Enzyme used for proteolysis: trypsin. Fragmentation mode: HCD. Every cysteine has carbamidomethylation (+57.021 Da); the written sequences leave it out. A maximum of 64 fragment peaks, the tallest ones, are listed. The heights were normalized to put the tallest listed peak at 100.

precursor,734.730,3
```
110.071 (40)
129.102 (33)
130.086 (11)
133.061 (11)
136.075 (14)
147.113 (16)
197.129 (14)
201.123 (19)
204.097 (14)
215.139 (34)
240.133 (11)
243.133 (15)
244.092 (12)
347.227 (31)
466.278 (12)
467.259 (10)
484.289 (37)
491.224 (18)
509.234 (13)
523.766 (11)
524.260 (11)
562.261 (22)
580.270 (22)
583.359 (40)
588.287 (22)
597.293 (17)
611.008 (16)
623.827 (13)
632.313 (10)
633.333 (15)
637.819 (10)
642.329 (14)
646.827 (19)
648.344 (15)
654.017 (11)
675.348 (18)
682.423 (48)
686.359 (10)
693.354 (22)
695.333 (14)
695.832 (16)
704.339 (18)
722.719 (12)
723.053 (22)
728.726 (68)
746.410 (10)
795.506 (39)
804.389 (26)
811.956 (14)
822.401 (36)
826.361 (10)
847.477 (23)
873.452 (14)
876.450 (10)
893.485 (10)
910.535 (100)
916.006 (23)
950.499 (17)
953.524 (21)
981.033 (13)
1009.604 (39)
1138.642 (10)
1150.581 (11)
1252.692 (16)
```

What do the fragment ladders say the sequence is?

The precursor ion (m/z 734.730, charge 3+) has a neutral mass of 2201.168 Da.

In the y series, reading runs from the C-terminus and begins at water plus a proton (19.018):
y1 147.113: +128.095 = K
y3 347.227: +200.114 = tentatively L/I + S, or T + V, order unknown
y4 484.289: +137.062 = H
y5 583.359: +99.070 = V
y6 682.423: +99.064 = V
y7 795.506: +113.083 = L/I
y8 910.535: +115.029 = D
y9 1009.604: +99.069 = V
y10 1138.642: +129.038 = E
y11 1252.692: +114.050 = N
Delta (MH+ - last y): 949.48 = a stretch of undetermined residues

b-ion series, N-terminus onward, starting at 1.007 (a proton):
b2 243.133: +242.126 = tentatively E + L/I, or K + N, order unknown
b4 509.234: +266.101 = tentatively E + H, order unknown
b5 580.270: +71.036 = A
b6 693.354: +113.084 = L/I
b7 822.401: +129.047 = E
b8 950.499: +128.098 = K

Together the steps give <gap 242.126><gap 266.101>ALEKNEVDLVVH<gap 200.114>K, with each open stretch written as its mass. L = Leu or Ile.

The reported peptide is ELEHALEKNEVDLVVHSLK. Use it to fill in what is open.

Gap 242.126 -> EL (242.127)
Gap 266.101 -> EH (266.102)
Gap 200.114 -> SL (200.116)
The peptide's calculated mass is 2201.169 Da.

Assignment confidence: high
Ion assignments: 110.07 is immonium H | 129.10 is y(1)-H2O | 130.09 is y(1)-NH3 | 147.11 is y(1) | 201.12 is internal SL | 215.14 is a(2) | 243.13 is b(2) | 244.09 is internal NE | 347.23 is y(3) | 466.28 is y(4)-H2O | 467.26 is y(4)-NH3 | 484.29 is y(4) | 491.22 is b(4)-H2O | 509.23 is b(4) | 523.77 is b(9)-H2O++ | 524.26 is b(9)-NH3++ | 562.26 is b(5)-H2O | 580.27 is b(5) | 583.36 is y(5) | 588.29 is b(10)-H2O++ | 597.29 is b(10)++ | 611.01 is y(16)+++ | 637.82 is b(11)-H2O++ | 646.83 is b(11)++ | 654.02 is y(17)+++ | 675.35 is b(6)-H2O | 682.42 is y(6) | 693.35 is b(6) | 695.33 is b(12)-H2O++ | 695.83 is b(12)-NH3++ | 704.34 is b(12)++ | 728.73 is p-H2O+++ | 746.41 is y(13)-H2O++ | 795.51 is y(7) | 804.39 is b(7)-H2O | 811.96 is y(14)++ | 822.40 is b(7) | 847.48 is y(15)++ | 910.54 is y(8) | 916.01 is y(16)++ | 950.50 is b(8) | 1009.60 is y(9) | 1138.64 is y(10) | 1252.69 is y(11)